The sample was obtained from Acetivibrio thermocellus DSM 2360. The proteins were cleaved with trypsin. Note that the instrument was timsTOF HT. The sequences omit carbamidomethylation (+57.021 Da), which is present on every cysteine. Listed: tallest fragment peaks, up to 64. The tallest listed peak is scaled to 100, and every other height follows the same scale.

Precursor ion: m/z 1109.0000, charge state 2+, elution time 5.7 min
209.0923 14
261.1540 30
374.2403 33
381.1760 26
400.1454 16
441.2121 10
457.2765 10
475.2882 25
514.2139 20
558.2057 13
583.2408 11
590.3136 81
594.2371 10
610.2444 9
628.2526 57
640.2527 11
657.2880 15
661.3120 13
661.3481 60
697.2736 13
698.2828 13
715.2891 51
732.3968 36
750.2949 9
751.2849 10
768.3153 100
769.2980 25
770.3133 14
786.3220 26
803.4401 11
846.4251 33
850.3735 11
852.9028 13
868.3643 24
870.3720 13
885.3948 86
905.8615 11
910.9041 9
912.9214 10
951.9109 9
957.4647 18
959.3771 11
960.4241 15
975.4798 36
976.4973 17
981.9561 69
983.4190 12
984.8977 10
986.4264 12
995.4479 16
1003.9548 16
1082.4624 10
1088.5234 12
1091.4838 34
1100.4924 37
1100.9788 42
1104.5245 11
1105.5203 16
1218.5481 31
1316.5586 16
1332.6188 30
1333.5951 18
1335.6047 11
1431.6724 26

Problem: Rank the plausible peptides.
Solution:
1) (pyro)-QVSTDNSAVNNEENAADTLNK [99%]

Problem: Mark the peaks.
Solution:
| m/z | ion |
|---|---|
| 768.3153 | b8-H2O+ |
| 885.3948 | b9+ |
| 590.3136 | y5+ |
| 661.3481 | y6+ |
| 628.2526 | b6+ |
| 715.2891 | b7+ |
| 1100.4924 | precursor-NH3++ |
| 975.4798 | y9+ |
| 732.3968 | y7+ |
| 846.4251 | y8+ |
| 374.2403 | y3+ |
| 1218.5481 | y11+ |
| 261.1540 | y2+ |
| 1332.6188 | y12+ |
| 381.1760 | b4-H2O+ |
| 786.3220 | b8+ |
| 1431.6724 | y13+ |
| 769.2980 | b8-NH3+ |
| 475.2882 | y4+ |
| 868.3643 | b9-NH3+ |
| 514.2139 | b5+ |
| 957.4647 | y9-H2O+ |
| 995.4479 | y19-NH3++ |
| 1003.9548 | y19++ |
| 960.4241 | y18++ |
| 697.2736 | b7-H2O+ |
| 1104.5245 | y10+ |
| 457.2765 | y4-H2O+ |
| 951.9109 | y18-NH3++ |
| 610.2444 | b6-H2O+ |

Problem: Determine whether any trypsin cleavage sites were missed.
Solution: None were missed.

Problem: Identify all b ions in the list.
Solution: b5, b6, b7, b8 and b9.